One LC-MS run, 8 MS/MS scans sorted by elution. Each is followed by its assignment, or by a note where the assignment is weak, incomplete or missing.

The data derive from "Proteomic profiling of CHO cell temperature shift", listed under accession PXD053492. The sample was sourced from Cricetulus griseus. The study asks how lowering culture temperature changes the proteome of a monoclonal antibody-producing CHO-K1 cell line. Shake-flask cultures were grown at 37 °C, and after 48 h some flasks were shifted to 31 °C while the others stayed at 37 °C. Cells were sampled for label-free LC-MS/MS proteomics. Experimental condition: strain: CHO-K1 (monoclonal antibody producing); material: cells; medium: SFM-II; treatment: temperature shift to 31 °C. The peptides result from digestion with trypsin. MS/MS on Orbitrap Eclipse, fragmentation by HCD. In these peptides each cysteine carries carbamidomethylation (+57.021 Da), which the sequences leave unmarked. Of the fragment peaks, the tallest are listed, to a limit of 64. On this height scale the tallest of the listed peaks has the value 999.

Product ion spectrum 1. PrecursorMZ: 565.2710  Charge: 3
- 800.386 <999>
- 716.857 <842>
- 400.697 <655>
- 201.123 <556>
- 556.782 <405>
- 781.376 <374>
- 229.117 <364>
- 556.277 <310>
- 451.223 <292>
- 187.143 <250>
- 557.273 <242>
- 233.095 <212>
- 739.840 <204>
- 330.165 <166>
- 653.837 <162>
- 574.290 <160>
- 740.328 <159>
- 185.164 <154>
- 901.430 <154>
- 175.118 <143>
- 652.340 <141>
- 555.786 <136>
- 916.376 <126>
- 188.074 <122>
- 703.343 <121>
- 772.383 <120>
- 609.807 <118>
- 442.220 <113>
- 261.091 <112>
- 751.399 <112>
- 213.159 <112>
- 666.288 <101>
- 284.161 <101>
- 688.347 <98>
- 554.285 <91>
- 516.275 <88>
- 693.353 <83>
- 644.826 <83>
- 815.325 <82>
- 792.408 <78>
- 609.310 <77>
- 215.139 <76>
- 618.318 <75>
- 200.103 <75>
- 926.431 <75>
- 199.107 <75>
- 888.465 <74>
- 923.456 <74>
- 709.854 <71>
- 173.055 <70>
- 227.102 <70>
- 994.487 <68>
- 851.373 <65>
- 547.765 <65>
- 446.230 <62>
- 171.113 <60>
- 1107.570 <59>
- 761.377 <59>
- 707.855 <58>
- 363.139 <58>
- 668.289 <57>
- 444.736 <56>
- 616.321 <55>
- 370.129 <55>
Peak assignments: y7+ (792.408) | y8+ (923.456) | y9+ (994.487) | y10+ (1107.570) | y10++ (554.285) | y11++ (618.318) | y12++ (653.837) | y14++ (761.377) | b2+ (173.055) | y6-NH3+ (688.347) | y11-H2O++ (609.310) | y11-NH3++ (609.807) | y12-H2O++ (644.826) | y15-NH3++ (781.376)
Call: DGSQAQLAMSHLNGHK
Confidence: 90%
Precursor error: -5.3 ppm
Bond coverage: 7 of 15
Peptide ends: one end was not made by the enzyme
Order not shown by the fragments: D1-G2, S3-Q4, S10-K16

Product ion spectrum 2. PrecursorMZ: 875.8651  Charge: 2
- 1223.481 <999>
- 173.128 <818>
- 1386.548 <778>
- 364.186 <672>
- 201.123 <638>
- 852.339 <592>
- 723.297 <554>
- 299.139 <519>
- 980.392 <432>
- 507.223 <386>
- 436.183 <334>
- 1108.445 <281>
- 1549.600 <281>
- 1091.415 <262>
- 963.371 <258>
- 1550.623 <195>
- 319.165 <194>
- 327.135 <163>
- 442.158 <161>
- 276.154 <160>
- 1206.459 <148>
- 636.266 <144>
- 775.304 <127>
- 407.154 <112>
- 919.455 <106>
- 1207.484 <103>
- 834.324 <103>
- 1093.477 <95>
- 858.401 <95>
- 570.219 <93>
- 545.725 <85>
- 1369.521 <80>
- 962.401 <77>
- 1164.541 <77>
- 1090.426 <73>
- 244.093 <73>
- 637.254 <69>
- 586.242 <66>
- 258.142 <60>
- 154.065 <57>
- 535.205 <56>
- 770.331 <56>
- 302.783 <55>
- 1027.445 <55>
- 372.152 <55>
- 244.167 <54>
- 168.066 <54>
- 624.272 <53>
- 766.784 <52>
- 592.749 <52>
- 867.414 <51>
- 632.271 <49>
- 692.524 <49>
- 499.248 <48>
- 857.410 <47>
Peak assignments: y2+ (276.154) | y3+ (436.183) | y4+ (507.223) | y5+ (636.266) | y6+ (723.297) | y7+ (852.339) | y8+ (980.392) | y9+ (1108.445) | y10+ (1223.481) | y11+ (1386.548) | y12+ (1549.600) | y12++ (775.304) | b2+ (201.123) | b3+ (364.186) | b6+ (770.331) | b8+ (1027.445) | y2-H2O+ (258.142) | y7-H2O+ (834.324) | y8-H2O+ (962.401) | y8-NH3+ (963.371) | y9-H2O+ (1090.426) | y9-NH3+ (1091.415) | y9-H2O++ (545.725) | y10-NH3+ (1206.459) | y11-NH3+ (1369.521) | y12-NH3++ (766.784) | b5-H2O+ (624.272) | a2+ (173.128) | internal DQ (244.093) | internal YY-CO (299.139) | internal YY (327.135) | internal DQQ (372.152) | internal YDQ (407.154) | internal YYD (442.158) | internal YYDQ (570.219)
Call: SLYYDQQESEACEK at M+1
Confidence: 99%
Bond coverage: 11 of 13
Order not shown by the fragments: S1-L2, E13-K14

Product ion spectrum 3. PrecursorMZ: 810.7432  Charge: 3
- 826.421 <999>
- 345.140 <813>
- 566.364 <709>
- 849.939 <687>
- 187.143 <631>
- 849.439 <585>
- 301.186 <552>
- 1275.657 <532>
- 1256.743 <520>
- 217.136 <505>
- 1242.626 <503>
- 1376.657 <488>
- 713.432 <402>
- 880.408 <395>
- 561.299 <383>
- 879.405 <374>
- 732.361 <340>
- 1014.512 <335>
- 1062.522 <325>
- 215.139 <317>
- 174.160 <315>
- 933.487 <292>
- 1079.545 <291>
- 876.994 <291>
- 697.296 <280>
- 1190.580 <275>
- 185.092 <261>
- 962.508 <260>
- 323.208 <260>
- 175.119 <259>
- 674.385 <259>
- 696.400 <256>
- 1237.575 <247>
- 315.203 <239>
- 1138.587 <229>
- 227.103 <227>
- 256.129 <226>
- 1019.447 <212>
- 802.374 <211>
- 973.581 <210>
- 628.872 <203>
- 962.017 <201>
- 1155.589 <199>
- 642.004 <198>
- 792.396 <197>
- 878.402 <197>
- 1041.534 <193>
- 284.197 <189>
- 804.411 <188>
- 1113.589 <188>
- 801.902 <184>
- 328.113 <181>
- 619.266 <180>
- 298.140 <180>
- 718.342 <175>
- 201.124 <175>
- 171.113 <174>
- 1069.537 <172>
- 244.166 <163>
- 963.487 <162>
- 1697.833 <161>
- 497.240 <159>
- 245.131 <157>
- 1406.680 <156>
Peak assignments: y3+ (315.203) | y10+ (1014.512) | y11+ (1113.589) | y12+ (1242.626) | y17++ (849.439) | b2+ (185.092) | b3+ (256.129) | b6+ (619.266) | b7+ (732.361) | y2-NH3+ (201.124) | y16-NH3++ (792.396) | p-H2O+++ (804.411) | y17++ isotope (849.939)
Call: SPASFEIPASTVEVDGDGLNKPAK at M+1
Confidence: 90%
Bond coverage: 8 of 23
Order not shown by the fragments: S1-P2, S4-E6, P8-V12, D15-K21, P22-K24

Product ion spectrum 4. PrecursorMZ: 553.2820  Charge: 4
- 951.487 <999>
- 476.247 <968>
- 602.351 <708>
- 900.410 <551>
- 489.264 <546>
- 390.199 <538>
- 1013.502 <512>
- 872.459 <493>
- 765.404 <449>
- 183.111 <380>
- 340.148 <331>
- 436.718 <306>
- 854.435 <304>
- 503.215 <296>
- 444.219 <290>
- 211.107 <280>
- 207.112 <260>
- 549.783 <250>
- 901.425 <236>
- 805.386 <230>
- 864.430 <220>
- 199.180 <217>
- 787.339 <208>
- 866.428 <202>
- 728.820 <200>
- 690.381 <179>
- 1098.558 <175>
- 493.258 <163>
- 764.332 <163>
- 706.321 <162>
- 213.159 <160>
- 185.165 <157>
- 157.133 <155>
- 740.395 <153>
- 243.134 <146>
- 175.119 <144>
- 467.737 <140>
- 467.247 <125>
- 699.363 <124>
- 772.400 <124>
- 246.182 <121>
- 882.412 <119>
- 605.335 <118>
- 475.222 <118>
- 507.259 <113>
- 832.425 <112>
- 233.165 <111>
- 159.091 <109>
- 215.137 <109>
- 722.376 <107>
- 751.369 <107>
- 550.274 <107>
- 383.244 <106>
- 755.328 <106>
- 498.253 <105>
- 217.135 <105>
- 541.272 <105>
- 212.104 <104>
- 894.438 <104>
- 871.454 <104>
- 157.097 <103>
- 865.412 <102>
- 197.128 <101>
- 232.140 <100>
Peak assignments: y2+ (246.182) | y3+ (383.244) | y6+ (740.395) | y7+ (854.435) | y8+ (951.487) | y8++ (476.247) | y9+ (1098.558) | y9++ (549.783) | b8+ (787.339) | b9+ (900.410) | b10+ (1013.502) | b10++ (507.259) | y6-H2O+ (722.376) | y8-H2O++ (467.247) | y8-NH3++ (467.737) | y9-NH3++ (541.272) | b9-H2O+ (882.412) | b10-H2O++ (498.253) | internal PNEDLH (706.321)
Call: FTDHGATGLLVFPNEDLHVK
Confidence: 90%
Precursor error: -8.1 ppm
Bond coverage: 9 of 19
Peptide ends: one end was not made by the enzyme
Order not shown by the fragments: F1-G8, E15-L17, V19-K20

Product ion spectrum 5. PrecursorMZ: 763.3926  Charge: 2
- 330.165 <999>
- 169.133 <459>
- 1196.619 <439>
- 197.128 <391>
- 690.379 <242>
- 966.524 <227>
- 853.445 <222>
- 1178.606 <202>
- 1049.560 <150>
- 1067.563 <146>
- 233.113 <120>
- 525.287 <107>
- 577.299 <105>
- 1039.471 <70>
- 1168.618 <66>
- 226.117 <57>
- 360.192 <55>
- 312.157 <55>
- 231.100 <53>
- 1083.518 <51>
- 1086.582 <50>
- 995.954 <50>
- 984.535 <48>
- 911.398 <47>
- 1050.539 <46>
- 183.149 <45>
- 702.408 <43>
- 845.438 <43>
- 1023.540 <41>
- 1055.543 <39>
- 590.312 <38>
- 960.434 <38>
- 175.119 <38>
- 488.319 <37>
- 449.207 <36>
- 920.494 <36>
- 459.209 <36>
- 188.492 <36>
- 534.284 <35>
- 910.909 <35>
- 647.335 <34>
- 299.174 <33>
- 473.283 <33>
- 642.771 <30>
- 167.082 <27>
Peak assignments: y2+ (233.113) | y3+ (330.165) | y4+ (459.209) | b5+ (577.299) | b6+ (690.379) | b7+ (853.445) | b8+ (966.524) | b9+ (1067.563) | b9++ (534.284) | b10+ (1196.619) | b11++ (647.335) | y3-H2O+ (312.157) | b9-H2O+ (1049.560) | b9-NH3+ (1050.539) | b9-H2O++ (525.287) | b10-H2O+ (1178.606) | a10+ (1168.618) | internal PV-CO (169.133) | internal PV (197.128)
Call: KGYEVIYLTEPVD
Confidence: 99%
Precursor error: -0.3 ppm
Bond coverage: 7 of 12
Peptide ends: one end was not made by the enzyme
Order not shown by the fragments: K1-V5, V12-D13

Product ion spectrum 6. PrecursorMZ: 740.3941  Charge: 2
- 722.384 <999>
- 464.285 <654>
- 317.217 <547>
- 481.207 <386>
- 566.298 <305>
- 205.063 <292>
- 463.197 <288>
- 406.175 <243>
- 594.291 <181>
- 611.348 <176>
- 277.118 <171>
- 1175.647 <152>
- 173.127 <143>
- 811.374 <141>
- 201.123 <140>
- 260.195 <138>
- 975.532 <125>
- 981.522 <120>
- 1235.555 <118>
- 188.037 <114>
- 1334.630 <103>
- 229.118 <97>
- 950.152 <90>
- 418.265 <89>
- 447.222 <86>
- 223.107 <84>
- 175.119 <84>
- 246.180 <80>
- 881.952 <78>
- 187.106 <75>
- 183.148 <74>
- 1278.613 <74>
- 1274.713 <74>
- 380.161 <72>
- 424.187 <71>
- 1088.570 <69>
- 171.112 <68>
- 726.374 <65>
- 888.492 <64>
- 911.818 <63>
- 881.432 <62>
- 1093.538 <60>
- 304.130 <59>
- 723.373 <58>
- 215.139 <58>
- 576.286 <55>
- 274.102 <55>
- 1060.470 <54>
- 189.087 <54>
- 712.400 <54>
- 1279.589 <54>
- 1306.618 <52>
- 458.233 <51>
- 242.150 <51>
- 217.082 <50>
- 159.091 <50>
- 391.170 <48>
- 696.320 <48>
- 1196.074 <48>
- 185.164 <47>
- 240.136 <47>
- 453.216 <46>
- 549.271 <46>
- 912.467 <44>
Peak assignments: y4+ (418.265) | y8+ (888.492) | y9+ (975.532) | y11+ (1175.647) | y12+ (1274.713) | b2+ (205.063) | b3+ (304.130) | y2-NH3+ (201.123)
Call: GM[+15.9949]VSLSEIEVSLAK at M+1
Confidence: 80%

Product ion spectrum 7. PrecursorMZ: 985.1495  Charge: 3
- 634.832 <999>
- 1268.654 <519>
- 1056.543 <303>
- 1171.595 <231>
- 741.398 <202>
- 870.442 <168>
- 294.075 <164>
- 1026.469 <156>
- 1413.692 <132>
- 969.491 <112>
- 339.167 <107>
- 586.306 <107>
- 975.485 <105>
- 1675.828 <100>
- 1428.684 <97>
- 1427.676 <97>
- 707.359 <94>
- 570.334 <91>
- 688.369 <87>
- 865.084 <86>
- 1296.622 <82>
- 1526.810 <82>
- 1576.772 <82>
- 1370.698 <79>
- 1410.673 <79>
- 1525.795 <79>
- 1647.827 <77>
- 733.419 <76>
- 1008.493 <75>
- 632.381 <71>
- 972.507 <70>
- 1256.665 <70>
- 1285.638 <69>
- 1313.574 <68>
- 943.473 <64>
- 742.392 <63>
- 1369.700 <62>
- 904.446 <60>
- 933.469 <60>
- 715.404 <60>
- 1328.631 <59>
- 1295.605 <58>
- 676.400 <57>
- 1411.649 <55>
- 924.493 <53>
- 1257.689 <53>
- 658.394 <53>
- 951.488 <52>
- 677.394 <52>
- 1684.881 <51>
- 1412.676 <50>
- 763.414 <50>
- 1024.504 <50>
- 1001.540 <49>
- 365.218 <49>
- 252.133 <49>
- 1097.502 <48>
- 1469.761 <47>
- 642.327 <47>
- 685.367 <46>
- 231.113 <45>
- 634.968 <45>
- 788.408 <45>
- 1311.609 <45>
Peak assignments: y5+ (570.334) | y7+ (741.398) | y10+ (1056.543) | y12+ (1256.665) | y15+ (1525.795) | y15++ (763.414) | b5+ (642.327) | b7+ (870.442) | b12+ (1428.684) | y9-H2O+ (951.488) | b11-H2O+ (1311.609) | b12-H2O+ (1410.673) | b12-NH3+ (1411.649) | y15+ isotope (1526.810)
Call: LDLWNLN[+0.9840]NDTEVPTASISVEGNPALNR
Confidence: 40%
Other candidates: LDLWNLNN[+0.9840]DTEVPTASISVEGNPALNR [35%]; LDLWNLNNDTEVPTASISVEGNPALNR at M+1 [5%]

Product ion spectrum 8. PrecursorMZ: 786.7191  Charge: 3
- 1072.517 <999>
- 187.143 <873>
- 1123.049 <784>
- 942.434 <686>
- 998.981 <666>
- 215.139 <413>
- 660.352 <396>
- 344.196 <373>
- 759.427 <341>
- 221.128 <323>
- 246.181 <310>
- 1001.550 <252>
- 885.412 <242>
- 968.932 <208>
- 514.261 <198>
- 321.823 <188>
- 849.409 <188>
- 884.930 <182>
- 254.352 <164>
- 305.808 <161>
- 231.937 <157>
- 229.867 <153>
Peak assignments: y2+ (246.181) | y6+ (660.352) | y7+ (759.427) | y9+ (1001.550) | y14++ (849.409) | y15++ (884.930) | y16++ (942.434) | y17++ (998.981) | y18++ (1072.517) | y19++ (1123.049) | b2+ (215.139) | b3-H2O+ (344.196) | a2+ (187.143)
Call: ITFLDAWEVMEELVDEGLVK + a sodium ion in place of a proton (+21.982 Da) (site open)
Confidence: 90%